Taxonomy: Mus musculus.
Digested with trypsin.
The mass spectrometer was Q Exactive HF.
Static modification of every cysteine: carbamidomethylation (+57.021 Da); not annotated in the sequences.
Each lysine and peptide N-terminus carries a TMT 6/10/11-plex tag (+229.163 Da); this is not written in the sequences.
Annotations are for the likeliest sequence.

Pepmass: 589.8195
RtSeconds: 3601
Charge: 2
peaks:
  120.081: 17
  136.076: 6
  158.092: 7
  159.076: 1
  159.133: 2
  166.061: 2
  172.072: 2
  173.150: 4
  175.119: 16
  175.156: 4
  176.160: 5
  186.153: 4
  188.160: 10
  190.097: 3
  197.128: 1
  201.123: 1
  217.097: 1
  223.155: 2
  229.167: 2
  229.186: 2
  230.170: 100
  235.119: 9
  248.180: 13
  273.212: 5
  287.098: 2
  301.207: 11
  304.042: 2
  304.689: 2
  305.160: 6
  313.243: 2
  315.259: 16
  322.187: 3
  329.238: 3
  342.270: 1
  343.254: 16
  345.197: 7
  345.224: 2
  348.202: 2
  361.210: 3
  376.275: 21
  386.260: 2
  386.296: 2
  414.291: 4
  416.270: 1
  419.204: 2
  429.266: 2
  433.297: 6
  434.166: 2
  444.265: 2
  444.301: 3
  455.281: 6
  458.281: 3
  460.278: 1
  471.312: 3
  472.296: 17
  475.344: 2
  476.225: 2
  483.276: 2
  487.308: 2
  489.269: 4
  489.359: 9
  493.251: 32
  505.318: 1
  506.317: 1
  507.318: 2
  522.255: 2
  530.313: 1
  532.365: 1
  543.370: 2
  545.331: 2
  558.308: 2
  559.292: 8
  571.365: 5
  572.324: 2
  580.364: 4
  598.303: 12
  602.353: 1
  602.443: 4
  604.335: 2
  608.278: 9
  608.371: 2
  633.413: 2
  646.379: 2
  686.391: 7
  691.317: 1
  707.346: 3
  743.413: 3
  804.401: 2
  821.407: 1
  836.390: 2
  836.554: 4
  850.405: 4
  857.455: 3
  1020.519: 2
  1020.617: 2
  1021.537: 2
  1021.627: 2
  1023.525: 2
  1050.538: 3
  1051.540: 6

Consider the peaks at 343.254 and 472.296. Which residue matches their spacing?
The two peaks differ by 129.042; this matches glutamate (E), residue mass 129.043.

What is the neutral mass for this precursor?
1177.624 Da = 2 × (m/z − 1.00728).

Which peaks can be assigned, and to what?
y1 +R = 175.119, y2 +F = 322.187, y4 +GN = 493.251, y5 +N[+0.9840] = 608.278, y6 +V = 707.346, y7 +E = 836.390, b1 +I = 343.254, b2 +E = 472.296, b3 +V = 571.365, b4 +N[+0.9840] = 686.391, b5 +G = 743.413, b6 +N = 857.455, y1-17 = 158.092, y2-17 = 305.160, y3-17 = 419.204, y4-17 = 476.225, a1 = 315.259, a2 = 444.301, a3 = 543.370, internal N[+0.9840]GN = 287.098, internal N[+0.9840]GNF = 434.166, imm(F) = 120.081, cleaved tag = 230.170

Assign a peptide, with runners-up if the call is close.
IEVN[+0.9840]GNFR
Certainty: 99%

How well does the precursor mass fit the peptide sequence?
With a calculated m/z of 589.8220, the error comes to -4.2 ppm.